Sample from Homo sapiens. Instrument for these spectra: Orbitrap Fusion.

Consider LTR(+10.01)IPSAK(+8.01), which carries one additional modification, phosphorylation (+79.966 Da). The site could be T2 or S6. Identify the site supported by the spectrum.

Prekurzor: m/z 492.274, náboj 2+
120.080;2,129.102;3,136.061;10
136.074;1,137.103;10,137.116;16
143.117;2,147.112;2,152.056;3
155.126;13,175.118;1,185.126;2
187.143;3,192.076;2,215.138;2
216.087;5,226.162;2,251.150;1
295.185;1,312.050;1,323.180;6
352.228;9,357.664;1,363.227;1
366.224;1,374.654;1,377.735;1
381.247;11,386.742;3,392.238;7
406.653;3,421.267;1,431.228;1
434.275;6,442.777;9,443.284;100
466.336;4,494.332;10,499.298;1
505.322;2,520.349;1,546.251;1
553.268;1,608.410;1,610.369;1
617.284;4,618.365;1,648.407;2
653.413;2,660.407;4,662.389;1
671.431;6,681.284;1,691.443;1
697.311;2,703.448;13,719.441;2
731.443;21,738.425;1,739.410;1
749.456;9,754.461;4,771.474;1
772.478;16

S6 is the modified position, so the peptide reads LTR(+10.01)IPS(+79.97)AK(+8.01). Looking at b2 at 215.138, b3 at 381.247 and b4 at 494.332, the match is with S6, not with T2.

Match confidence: 99%
Identified fragments:
| m/z | ion |
|---|---|
| 155.126 | y1 |
| 226.162 | y2 |
| 215.138 | b2 |
| 381.247 | b3 |
| 494.332 | b4 |
| 137.116 | y1-H2O |
| 295.185 | y3-H3PO4 |
| 392.238 | y4-H3PO4 |
| 505.322 | y5-H3PO4 |
| 671.431 | y6-H3PO4 |
| 772.478 | y7-H3PO4 |
| 386.742 | y7-H3PO4²⁺ |
| 660.407 | b6-H3PO4 |
| 731.443 | b7-H3PO4 |
| 366.224 | b7-H3PO4²⁺ |
| 187.143 | a2 |
| 466.336 | a4 |
| 443.284 | p-H3PO4²⁺ |